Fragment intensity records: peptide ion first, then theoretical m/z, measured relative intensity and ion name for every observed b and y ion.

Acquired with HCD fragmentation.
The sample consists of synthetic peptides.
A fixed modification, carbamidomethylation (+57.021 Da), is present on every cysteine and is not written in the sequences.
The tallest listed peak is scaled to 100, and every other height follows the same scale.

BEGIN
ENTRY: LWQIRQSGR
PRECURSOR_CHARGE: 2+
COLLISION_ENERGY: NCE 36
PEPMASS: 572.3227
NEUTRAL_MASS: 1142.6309
Peak m/z | Height | annotation
175.119 | 100 | y1
232.140 | 9 | y2
300.171 | 80 | b2
319.172 | 27 | y3
358.712 | 9 | y6 2+
422.741 | 27 | y7 2+
428.229 | 36 | b3
447.231 | 57 | y4
515.781 | 45 | y8 2+
697.414 | 11 | b5
844.475 | 11 | y7
969.526 | 41 | b8
END

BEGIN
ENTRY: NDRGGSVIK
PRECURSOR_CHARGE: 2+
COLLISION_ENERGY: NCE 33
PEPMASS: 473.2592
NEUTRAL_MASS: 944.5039
Peak m/z | Height | annotation
147.113 | 52 | y1
260.197 | 17 | y2
358.724 | 6 | y7 2+
386.178 | 3 | b3
500.221 | 2 | b5
560.340 | 3 | y6
587.253 | 32 | b6
686.322 | 100 | b7
799.406 | 34 | b8
END

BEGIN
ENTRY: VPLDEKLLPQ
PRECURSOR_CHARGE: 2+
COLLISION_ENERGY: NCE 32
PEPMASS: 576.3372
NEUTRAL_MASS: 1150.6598
Peak m/z | Height | annotation
197.128 | 25 | b2
357.213 | 72 | y3
425.239 | 6 | b4
526.803 | 100 | y9 2+
682.377 | 5 | b6
727.435 | 13 | y6
795.461 | 13 | b7
842.462 | 40 | y7
955.546 | 26 | y8
1052.599 | 5 | y9
END

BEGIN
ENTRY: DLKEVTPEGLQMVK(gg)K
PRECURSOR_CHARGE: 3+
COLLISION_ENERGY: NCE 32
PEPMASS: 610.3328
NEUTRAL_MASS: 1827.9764
Peak m/z | Height | annotation
147.113 | 24 | y1
229.118 | 11 | b2
374.213 | 7 | y5 2+
389.251 | 64 | y2
485.248 | 15 | b9 2+
486.256 | 20 | b4
488.319 | 59 | y3
572.313 | 36 | y9 2+
585.324 | 31 | b5
619.360 | 100 | y4
686.372 | 67 | b6
747.418 | 56 | y5
860.502 | 12 | y6
912.467 | 14 | b8
917.524 | 42 | y7
969.489 | 59 | b9
1046.566 | 13 | y8
1082.573 | 11 | b10
1143.619 | 12 | y9
END

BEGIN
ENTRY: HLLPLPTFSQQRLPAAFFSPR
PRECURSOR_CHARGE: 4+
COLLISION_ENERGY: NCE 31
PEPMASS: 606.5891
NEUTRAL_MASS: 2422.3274
Peak m/z | Height | annotation
175.119 | 36 | y1
231.147 | 8 | b4 2+
251.150 | 58 | b2
272.172 | 17 | y2
327.174 | 8 | y5 2+
359.204 | 36 | y3
364.234 | 84 | b3
386.739 | 5 | b7 2+
446.737 | 12 | y8 2+
461.287 | 28 | b4
506.272 | 66 | y4
511.296 | 8 | b13 3+
581.330 | 17 | y10 2+
617.328 | 25 | y16 3+
645.359 | 45 | y11 2+
653.341 | 34 | y5
709.389 | 39 | y12 2+
709.899 | 31 | b12 2+
724.378 | 23 | y6
752.905 | 100 | y13 2+
766.441 | 14 | b13 2+
772.472 | 14 | b7
795.415 | 17 | y7
826.439 | 75 | y14 2+
850.486 | 12 | b15 2+
876.963 | 55 | y15 2+
886.004 | 19 | b16 2+
892.468 | 23 | y8
959.539 | 8 | b17 2+
1005.552 | 8 | y9
END